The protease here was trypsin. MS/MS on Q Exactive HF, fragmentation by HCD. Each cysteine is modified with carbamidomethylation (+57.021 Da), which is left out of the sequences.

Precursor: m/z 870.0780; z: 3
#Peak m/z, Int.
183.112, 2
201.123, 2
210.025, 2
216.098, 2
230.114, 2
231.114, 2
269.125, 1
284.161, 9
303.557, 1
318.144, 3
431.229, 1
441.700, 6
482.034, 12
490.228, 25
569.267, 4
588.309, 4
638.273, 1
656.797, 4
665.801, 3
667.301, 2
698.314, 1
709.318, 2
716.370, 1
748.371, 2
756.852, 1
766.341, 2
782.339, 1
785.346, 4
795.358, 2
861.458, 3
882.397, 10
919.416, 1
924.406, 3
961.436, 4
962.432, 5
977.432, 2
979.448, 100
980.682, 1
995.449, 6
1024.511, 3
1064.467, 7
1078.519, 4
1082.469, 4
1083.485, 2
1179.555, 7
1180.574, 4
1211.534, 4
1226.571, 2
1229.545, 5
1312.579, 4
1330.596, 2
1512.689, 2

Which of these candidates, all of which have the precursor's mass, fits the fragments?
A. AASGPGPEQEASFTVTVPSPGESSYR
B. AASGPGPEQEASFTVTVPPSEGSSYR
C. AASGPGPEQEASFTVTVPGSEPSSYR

B - AASGPGPEQEASFTVTVPPSEGSSYR. The number of matched b and y ions is 15 for A, 17 for B and 14 for C.

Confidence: 99%
Peak annotations: 569.27: y5, 698.31: y6, 785.35: y7, 882.40: y8, 441.70: y8^2, 979.45: y9, 490.23: y9^2, 1078.52: y10, 1179.56: y11, 230.11: b3, 667.30: b8, 795.36: b9, 924.41: b10, 995.45: b11, 1082.47: b12, 1229.55: b13, 1330.60: b14, 961.44: y9-H2O, 962.43: y9-NH3, 269.13: b4-H2O, 977.43: b11-H2O, 1064.47: b12-H2O, 1211.53: b13-H2O, 1312.58: b14-H2O, 1512.69: b16-H2O, 183.11: int(TV-H2O), 201.12: int(TV), 216.10: int(ASG)